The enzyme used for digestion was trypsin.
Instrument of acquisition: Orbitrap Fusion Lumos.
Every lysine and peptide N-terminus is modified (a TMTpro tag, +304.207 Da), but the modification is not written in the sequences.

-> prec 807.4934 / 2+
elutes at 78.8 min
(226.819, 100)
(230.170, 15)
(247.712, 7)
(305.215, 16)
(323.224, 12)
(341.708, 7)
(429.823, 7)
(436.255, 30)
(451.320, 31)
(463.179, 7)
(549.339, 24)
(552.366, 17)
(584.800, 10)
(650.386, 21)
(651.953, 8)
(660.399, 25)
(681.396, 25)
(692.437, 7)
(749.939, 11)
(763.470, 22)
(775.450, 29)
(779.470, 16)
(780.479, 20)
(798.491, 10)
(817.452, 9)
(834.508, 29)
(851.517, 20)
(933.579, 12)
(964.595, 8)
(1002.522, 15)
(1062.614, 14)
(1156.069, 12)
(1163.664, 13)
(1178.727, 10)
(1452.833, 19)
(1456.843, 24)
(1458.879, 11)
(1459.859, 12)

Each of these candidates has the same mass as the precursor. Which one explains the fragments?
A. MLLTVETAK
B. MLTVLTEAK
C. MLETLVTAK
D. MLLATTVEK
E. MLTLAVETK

Chosen: E (MLTLAVETK). Ion types: b and y; matched: 7 for A, 7 for B, 5 for C, 7 for D and 14 for E.

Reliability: 99%
Identified fragments: y1 (451.320) | b1 (436.255) | b5 (834.508) | b2 (549.339) | b4 (763.470) | b3 (650.386) | y4 (780.479) | y5 (851.517) | y2 (552.366) | whole tag (305.215) | b7 (1062.614) | b8 (1163.664) | b6 (933.579) | y8 (1178.727) | precursor-H2O²⁺ (798.491) | y6 (964.595)